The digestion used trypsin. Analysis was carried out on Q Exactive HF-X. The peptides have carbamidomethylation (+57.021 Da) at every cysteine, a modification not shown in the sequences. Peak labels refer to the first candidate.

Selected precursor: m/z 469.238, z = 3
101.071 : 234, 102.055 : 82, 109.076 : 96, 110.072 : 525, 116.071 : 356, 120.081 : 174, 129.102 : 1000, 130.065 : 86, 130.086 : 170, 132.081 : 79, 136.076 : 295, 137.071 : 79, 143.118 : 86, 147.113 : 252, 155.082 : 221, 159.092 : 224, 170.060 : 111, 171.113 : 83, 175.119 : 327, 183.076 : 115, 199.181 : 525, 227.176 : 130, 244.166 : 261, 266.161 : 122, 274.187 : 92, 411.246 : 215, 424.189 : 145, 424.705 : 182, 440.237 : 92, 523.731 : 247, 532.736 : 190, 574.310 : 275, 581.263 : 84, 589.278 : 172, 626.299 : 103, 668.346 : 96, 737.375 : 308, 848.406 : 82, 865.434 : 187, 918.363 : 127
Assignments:
m/z 175.12: y1
m/z 274.19: y2
m/z 411.25: y3
m/z 574.31: y4
m/z 737.38: y5
m/z 865.43: y6
m/z 848.41: y6-NH3
m/z 424.71: y6-NH3++
m/z 183.08: b2-NH3
m/z 424.19: b4-H2O
m/z 101.07: a1
m/z 110.07: immonium H
m/z 136.08: immonium Y
Likeliest peptide: QAQNVQYYHVR 99%
Modified residues: none | Monoisotopic mass: 1404.6898 Da | Matched intensity: 36% | Cleavages seen: 6 of 10 | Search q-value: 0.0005